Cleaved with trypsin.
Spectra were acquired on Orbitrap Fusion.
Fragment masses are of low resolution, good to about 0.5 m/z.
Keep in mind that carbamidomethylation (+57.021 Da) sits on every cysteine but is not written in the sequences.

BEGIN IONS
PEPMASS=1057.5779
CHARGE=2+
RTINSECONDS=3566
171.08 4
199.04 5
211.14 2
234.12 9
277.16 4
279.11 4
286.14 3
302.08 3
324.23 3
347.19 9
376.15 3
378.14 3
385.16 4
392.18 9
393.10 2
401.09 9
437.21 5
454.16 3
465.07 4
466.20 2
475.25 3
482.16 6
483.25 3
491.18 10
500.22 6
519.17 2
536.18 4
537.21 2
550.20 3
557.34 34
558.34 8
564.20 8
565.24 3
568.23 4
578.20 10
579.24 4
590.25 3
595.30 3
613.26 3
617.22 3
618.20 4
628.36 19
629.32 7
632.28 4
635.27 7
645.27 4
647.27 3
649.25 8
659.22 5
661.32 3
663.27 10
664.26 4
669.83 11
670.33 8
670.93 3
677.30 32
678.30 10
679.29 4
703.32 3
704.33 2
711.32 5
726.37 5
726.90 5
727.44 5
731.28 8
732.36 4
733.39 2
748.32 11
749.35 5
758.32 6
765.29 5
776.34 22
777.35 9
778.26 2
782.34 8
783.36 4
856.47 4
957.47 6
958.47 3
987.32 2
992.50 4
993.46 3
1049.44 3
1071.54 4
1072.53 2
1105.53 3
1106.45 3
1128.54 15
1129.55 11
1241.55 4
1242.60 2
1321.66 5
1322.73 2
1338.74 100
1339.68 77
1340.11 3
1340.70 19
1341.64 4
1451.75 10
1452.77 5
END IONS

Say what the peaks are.
| m/z | ion |
|---|---|
| 234.12 | y_2 |
| 347.19 | y_3 |
| 557.34 | y_5 |
| 628.36 | y_6 |
| 727.44 | y_7 |
| 856.47 | y_8 |
| 957.47 | y_9 |
| 1071.54 | y_10 |
| 1128.54 | y_11 |
| 1338.74 | y_13 |
| 669.83 | y_13^2 |
| 1451.75 | y_14 |
| 726.37 | y_14^2 |
| 199.04 | b_2 |
| 385.16 | b_4 |
| 500.22 | b_5 |
| 663.27 | b_6 |
| 776.34 | b_7 |
| 1321.66 | y_13-NH3 |
| 482.16 | b_5-H2O |
| 645.27 | b_6-H2O |
| 758.32 | b_7-H2O |
| 171.08 | a_2 |
| 635.27 | a_6 |
| 748.32 | a_7 |
| 558.34 | y_5 isotope |
| 629.32 | y_6 isotope |
| 664.26 | b_6 isotope |
| 777.35 | b_7 isotope |
| 1072.53 | y_10 isotope |
| 1129.55 | y_11 isotope |
| 1322.73 | y_13-NH3 isotope |
| 1339.68 | y_13 isotope |
| 1452.77 | y_14 isotope |

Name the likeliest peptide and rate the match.
1. VVGEDYLPLGNTEVAPIISK, 99%